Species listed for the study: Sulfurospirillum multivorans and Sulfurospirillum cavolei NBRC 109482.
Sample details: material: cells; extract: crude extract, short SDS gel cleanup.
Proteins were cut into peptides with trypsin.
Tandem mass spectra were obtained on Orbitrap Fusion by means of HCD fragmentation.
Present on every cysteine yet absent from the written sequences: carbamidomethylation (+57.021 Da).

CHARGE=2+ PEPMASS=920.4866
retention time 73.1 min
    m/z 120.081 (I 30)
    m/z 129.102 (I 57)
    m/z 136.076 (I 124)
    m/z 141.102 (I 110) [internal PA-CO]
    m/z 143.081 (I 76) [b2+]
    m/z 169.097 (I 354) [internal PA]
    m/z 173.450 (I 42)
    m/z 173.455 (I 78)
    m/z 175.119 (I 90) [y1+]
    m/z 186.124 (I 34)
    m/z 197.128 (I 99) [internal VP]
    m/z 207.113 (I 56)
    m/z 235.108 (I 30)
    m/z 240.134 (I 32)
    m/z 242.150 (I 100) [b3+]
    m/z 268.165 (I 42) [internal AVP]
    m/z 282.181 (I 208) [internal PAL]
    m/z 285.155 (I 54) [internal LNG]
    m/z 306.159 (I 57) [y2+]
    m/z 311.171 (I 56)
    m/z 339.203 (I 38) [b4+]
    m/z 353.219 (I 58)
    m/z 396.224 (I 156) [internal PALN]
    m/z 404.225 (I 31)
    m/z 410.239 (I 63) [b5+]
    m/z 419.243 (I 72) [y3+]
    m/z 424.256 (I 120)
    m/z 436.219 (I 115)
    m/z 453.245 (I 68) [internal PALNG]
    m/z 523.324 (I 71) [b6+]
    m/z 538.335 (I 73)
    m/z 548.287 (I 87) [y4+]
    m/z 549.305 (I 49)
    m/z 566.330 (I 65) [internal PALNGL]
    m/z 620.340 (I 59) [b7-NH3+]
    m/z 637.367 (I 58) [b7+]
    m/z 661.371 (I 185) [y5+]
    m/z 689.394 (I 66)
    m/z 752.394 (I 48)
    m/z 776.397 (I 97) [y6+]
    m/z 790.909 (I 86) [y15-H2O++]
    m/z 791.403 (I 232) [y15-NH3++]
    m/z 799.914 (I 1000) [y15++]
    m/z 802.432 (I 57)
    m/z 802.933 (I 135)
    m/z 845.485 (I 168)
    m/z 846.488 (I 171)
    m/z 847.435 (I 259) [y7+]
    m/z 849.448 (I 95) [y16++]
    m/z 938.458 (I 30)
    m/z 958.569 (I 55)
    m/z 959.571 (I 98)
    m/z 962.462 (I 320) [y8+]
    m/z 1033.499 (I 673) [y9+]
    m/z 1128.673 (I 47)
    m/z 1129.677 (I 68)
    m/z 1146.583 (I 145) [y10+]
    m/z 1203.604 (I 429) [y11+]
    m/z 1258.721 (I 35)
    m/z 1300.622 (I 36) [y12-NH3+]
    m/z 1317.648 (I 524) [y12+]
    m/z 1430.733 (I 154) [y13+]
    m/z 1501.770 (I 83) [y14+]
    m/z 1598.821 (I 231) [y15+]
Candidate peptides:
* AAVPALNGLADADIEIMR (prob. 0.99)
PTMs: none
Elemental formula: C79H134N22O26S
Monoisotopic mass: 1838.9560 Da
Share of listed intensity explained: 77%
Bonds covered: 16 of 17
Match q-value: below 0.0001
Source protein: Aspartate aminotransferase (aspC, A0AA86ALJ5)
Location: 263-280